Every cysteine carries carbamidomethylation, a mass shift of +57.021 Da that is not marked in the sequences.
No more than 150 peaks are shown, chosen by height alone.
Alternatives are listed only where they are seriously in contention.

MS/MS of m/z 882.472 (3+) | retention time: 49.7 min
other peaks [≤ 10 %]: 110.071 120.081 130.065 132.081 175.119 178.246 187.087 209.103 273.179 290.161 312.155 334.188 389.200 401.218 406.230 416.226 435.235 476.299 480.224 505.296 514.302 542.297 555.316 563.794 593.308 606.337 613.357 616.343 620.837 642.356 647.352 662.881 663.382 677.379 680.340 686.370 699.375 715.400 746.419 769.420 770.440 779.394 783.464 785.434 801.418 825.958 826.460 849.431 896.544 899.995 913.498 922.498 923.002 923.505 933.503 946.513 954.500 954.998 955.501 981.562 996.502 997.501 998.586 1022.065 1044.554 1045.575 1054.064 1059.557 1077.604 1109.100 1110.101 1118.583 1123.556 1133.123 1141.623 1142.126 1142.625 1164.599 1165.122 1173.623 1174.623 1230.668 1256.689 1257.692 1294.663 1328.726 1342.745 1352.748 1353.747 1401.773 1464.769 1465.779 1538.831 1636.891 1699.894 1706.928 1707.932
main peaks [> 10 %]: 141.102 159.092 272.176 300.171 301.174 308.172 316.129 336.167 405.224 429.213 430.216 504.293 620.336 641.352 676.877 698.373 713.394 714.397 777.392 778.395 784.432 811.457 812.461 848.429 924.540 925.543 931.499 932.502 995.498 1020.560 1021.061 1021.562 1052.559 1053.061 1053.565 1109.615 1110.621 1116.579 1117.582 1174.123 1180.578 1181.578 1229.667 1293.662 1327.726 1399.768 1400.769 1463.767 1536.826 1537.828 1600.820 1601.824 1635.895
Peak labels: immonium H at 110.07; immonium F at 120.08; immonium W at 159.09; y1 at 175.12; int. HA at 209.10; a2 at 272.18; a2+i at 273.18; b2 at 300.17; b2+i at 301.17; int. VHA at 308.17; int. WE at 316.13; int. PVH at 334.19; y7^2 at 389.20; a3 at 401.22; int. PVHA at 405.22; int. PVHA+i at 406.23; y4-64 at 416.23; b3 at 429.21; b3+i at 430.22; y4 at 480.22; int. PVHAV at 504.29; int. PVHAV+i at 505.30; a4 at 514.30; b4 at 542.30; y5 at 593.31; y6-64 at 616.34; b11^2 at 620.34; b11^2+i at 620.84; int. PVHAVH at 641.35; int. PVHAVH+i at 642.36; b12^2 at 676.88; b12^2+i at 677.38; y6 at 680.34; y7-64 at 713.39; y7-64+i at 714.40; y7-64+2i at 715.40; y7 at 777.39; y7+i at 778.40; y7+2i at 779.39; y8-64 at 784.43; y8-64+i at 785.43; b15^2 at 825.96; b15^2+i at 826.46; y8 at 848.43; y8+i at 849.43; y18-64^2 at 922.50; y18-64^2+i at 923.00; y18-64^2+2i at 923.51; y9-64 at 931.50; y9-64+i at 932.50; y9-64+2i at 933.50; b8 at 946.51; y18^2 at 954.50; y18^2+i at 955.00; y18^2+2i at 955.50; y9 at 995.50; y9+i at 996.50; y9+2i at 997.50; y20-64^2 at 1020.56; y20-64^2+i at 1021.06; y20-64^2+2i at 1021.56; y20-64^2+3i at 1022.07; b9 at 1045.58; y20^2 at 1052.56; y20^2+i at 1053.06; y20^2+2i at 1053.57; y20^2+3i at 1054.06; y10-64 at 1059.56; y21^2 at 1109.10; y11-64 at 1116.58; y11-64+i at 1117.58; y11-64+2i at 1118.58; y10 at 1123.56; y22-64^2 at 1141.62; y22-64^2+i at 1142.13; y22-64^2+2i at 1142.63; y22^2 at 1173.62; y22^2+i at 1174.12; y22^2+2i at 1174.62; y11 at 1180.58; y11+i at 1181.58; y12-64 at 1229.67; y12-64+i at 1230.67; y12 at 1293.66; y12+i at 1294.66; y13-64 at 1342.75; b12 at 1352.75; b12+i at 1353.75; y14-64 at 1399.77; y14-64+i at 1400.77; y14-64+2i at 1401.77; y14 at 1463.77; y14+i at 1464.77; y14+2i at 1465.78; y15-64 at 1536.83; y15-64+i at 1537.83; y15-64+2i at 1538.83; y15 at 1600.82; y15+i at 1601.82; y16-64 at 1635.90; y16-64+i at 1636.89; y16 at 1699.89; y17-64 at 1706.93; y17-64+i at 1707.93
Proposed sequence: IWEIPVHAVHGLLGQFAPSLGM[Oxidation]TR
Estimated confidence: very strong, 99%
PTMs: oxidation on M22 | Molecular formula: C122H189N33O31S | Calculated mass: 2644.3948 Da | Cleavages seen: 18 of 23 | Residues the ladder does not order: I1-W2, P5-V6, H7-A8, G21-T23

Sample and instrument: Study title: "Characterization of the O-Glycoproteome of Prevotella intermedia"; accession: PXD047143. Organism(s): Prevotella intermedia ATCC 25611 = DSM 20706. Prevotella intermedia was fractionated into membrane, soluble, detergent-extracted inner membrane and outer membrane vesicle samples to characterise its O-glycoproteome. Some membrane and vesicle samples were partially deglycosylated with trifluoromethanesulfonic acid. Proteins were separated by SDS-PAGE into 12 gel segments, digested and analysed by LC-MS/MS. Experimental condition: strain: ATCC 25611. Digested with trypsin. Instrument used: Orbitrap Fusion Lumos.